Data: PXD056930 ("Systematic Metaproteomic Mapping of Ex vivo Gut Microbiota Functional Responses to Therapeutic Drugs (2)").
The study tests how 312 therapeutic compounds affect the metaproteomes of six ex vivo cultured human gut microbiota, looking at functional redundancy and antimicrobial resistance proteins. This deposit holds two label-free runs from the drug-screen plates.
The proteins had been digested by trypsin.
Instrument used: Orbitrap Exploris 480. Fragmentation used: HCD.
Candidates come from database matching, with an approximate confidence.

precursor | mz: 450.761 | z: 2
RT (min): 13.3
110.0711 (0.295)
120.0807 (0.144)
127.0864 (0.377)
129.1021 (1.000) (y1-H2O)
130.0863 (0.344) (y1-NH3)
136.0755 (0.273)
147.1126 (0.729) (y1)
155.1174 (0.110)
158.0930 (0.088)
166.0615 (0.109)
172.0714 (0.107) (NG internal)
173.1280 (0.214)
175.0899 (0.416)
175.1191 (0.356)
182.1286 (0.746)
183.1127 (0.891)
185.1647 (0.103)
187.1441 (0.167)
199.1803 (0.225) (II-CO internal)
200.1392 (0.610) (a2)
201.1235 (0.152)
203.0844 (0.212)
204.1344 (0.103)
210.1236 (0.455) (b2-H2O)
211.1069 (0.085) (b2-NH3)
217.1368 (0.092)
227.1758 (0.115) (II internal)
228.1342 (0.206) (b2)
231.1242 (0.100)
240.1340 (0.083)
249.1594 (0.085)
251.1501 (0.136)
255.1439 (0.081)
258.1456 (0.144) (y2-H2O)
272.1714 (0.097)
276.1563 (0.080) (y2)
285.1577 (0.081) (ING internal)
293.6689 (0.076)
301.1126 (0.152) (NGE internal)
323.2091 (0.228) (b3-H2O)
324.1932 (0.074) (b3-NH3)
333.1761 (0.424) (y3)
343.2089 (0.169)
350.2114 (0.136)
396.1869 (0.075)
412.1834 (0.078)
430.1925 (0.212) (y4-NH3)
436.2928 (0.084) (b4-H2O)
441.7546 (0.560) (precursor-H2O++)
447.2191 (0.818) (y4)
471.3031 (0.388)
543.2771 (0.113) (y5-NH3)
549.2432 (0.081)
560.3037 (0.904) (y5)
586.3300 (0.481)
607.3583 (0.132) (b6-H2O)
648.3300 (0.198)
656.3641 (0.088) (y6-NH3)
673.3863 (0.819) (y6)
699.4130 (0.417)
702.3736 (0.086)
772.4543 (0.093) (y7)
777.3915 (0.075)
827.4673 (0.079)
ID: QVIINGEK, confident, 99%
Chemical formula: C39H69N11O13
Monoisotopic mass: 899.5076 Da
Share of listed intensity explained: 53%
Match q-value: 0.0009